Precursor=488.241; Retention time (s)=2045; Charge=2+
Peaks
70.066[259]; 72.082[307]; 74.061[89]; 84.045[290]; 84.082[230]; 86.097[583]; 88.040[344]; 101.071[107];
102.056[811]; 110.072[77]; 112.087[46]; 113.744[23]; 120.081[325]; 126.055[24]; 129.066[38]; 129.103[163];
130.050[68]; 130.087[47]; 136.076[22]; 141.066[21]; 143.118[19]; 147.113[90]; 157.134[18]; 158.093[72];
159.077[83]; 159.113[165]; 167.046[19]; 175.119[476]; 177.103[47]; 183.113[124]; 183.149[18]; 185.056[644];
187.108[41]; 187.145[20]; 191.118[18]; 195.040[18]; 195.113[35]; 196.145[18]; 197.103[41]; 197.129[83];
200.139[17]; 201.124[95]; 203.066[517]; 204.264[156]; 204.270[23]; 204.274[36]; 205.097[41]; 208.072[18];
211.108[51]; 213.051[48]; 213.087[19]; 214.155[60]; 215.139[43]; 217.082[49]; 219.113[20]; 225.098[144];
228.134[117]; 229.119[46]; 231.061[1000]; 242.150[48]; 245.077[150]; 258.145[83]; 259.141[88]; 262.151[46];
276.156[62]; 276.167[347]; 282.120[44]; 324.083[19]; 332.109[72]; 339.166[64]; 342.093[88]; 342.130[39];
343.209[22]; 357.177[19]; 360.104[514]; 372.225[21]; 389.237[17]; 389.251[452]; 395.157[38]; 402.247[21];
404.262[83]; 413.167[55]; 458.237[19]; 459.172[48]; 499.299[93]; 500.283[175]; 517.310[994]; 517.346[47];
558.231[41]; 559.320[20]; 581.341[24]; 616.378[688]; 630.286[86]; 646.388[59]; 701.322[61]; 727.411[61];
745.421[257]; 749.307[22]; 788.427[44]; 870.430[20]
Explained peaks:
  175.119 y1
  276.167 y2
  389.251 y3
  517.310 y4
  616.378 y5
  745.421 y6
  231.061 b2
  360.104 b3
  459.172 b4
  158.093 y1-NH3
  259.141 y2-NH3
  372.225 y3-NH3
  499.299 y4-H2O
  500.283 y4-NH3
  727.411 y6-H2O
  213.051 b2-H2O
  342.093 b3-H2O
  88.040 a1
  203.066 a2
  332.109 a3
  187.145 internal IT-CO
  197.129 internal IT-H2O
  200.139 internal VQ-CO
  201.124 internal EV-CO
  211.108 internal EV-H2O
  214.155 internal QI-CO
  215.139 internal IT
  217.082 internal DE-CO
  228.134 internal VQ
  229.119 internal EV
  242.150 internal QI
  245.077 internal DE
  339.166 internal EVQ-H2O
  357.177 internal EVQ
  72.082 imm. V
  74.061 imm. T
  84.045 imm. E-H2O
  86.097 imm. L/I
  101.071 imm. Q
  102.056 imm. E
  112.087 imm. R-NH3
Match: DDEVQITR (0.99)
Modifications: none
Molecular formula: C39H66N12O17
Theoretical neutral mass: 974.4669 Da
Explained intensity: 70%
Cleavages seen: 6 of 7
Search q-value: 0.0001
Measured neutral mass: 974.467 Da

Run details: Digestion: trypsin. For these measurements the instrument was Q Exactive.